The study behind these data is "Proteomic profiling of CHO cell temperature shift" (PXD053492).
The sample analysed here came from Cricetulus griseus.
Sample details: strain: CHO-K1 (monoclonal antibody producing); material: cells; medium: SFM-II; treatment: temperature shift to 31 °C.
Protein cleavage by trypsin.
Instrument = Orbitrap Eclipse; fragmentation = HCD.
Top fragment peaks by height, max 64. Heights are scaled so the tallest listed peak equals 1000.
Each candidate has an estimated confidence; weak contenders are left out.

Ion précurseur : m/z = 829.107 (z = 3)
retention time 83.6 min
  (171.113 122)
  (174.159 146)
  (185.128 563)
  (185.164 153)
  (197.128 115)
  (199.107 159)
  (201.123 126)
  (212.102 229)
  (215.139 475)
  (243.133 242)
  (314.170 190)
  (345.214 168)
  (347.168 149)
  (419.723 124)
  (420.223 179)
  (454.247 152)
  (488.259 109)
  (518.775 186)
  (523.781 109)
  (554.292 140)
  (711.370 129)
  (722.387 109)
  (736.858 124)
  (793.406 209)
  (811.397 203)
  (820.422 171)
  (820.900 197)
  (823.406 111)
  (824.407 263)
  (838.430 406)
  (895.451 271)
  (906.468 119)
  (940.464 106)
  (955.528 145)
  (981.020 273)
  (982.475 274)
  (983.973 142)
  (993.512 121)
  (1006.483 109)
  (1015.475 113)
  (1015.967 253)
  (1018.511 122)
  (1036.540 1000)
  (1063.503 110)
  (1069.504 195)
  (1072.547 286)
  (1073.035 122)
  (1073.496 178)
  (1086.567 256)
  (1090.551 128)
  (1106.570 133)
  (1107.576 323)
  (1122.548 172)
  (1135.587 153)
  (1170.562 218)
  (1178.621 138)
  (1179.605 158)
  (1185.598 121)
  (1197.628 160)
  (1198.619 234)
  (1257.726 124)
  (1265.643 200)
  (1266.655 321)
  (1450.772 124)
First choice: ALEPNPTLAQALSAAPTPTASHPTK picked at isotope +1 0.50 or ALEPNPTLAQ(+0.98)ALSAAPTPTASHPTK 0.30
Neutral mass: 2484.299 Da (M+1 peak)
Fragment matches under the best match: y3 345.214, y8 838.430, y8²⁺ 419.723, y10 1036.540, y10²⁺ 518.775, y11 1107.576, y11²⁺ 554.292, y12 1178.621, y13 1265.643, b2 185.128, b3 314.170, b11 1106.570, y8-H2O 820.422, y11-NH3 1090.551, y24-NH3²⁺ 1198.619, b10-NH3 1018.511, y8²⁺+i 420.223, y13+i 1266.655